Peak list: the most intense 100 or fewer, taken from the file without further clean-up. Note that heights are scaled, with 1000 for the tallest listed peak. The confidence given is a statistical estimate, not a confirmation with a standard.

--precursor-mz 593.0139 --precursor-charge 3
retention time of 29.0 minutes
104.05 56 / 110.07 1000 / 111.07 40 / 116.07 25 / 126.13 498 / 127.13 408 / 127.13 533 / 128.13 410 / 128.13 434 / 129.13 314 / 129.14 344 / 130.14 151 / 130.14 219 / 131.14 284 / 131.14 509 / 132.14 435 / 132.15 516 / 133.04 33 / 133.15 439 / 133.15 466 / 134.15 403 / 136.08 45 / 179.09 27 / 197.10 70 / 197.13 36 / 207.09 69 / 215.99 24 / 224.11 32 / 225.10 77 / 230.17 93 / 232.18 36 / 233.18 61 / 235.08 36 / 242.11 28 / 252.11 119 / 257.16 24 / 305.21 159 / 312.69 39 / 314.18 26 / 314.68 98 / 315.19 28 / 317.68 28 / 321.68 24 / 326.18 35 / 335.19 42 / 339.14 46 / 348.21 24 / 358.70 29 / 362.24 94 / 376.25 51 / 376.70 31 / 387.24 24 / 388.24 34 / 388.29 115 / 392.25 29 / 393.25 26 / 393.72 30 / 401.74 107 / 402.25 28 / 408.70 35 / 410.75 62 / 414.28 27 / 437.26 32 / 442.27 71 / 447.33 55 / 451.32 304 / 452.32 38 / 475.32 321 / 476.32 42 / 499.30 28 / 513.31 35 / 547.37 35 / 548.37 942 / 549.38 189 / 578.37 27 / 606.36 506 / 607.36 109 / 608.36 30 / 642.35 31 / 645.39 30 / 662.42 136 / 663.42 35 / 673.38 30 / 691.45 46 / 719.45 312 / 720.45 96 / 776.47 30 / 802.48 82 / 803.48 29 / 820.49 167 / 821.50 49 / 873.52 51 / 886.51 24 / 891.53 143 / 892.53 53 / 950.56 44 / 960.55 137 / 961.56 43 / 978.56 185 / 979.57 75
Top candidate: (tmtpro)-GIMITASHNPK(tmtpro)
Confidence: confident, 99%
PTMs: a TMTpro tag on the N-terminus and a TMTpro tag on K11; Monoisotopic mass: 1776.0213 Da; Error: -0.8 ppm; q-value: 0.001; From protein: Phosphopentomutase (PGM2, Q96G03); Precursor neutral mass: 1776.020 Da; Stretches of unproven order: none
Labelled peaks:
- 104.05: immonium M
- 110.07: immonium H
- 111.07: immonium H 13C
- 126.13: tag reporter
- 127.13: tag reporter
- 127.13: tag reporter
- 128.13: tag reporter
- 128.13: tag reporter
- 129.13: tag reporter
- 129.14: tag reporter
- 130.14: tag reporter
- 130.14: tag reporter
- 131.14: tag reporter
- 131.14: tag reporter
- 132.14: tag reporter
- 132.15: tag reporter
- 133.15: tag reporter
- 133.15: tag reporter
- 134.15: tag reporter
- 197.10: internal-SH-CO
- 207.09: internal-SH-H2O
- 224.11: internal-HN-CO
- 225.10: internal-SH
- 252.11: internal-HN
- 305.21: whole tag
- 339.14: internal-SHN
- 362.24: b1
- 447.33: a2
- 451.32: y1
- 452.32: y1 13C
- 475.32: b2
- 476.32: b2 13C
- 548.37: y2
- 549.38: y2 13C
- 578.37: a3
- 606.36: b3
- 607.36: b3 13C
- 645.39: y3-NH3
- 662.42: y3
- 663.42: y3 13C
- 691.45: a4
- 719.45: b4
- 720.45: b4 13C
- 802.48: b5-H2O
- 803.48: b5-H2O 13C
- 820.49: b5
- 821.50: b5 13C
- 873.52: b6-H2O
- 886.51: y5
- 891.53: b6
- 892.53: b6 13C
- 950.56: a7
- 960.55: b7-H2O
- 961.56: b7-H2O 13C
- 978.56: b7
- 979.57: b7 13C

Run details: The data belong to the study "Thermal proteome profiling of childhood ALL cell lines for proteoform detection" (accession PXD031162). Sample organism: Homo sapiens. Cells heated 3 min at 8 temperatures (41–63 °C), freeze-thaw lysis, soluble fraction digested with Lys-C/trypsin, TMTpro 16-plex labeled (two cell lines per set), HiRIEF fractionation (pI 3-10), nanoLC C18 on Q Exactive HF, DDA top5 HCD. Protease: trypsin. Fragmentation: HCD; instrument: Q Exactive HF.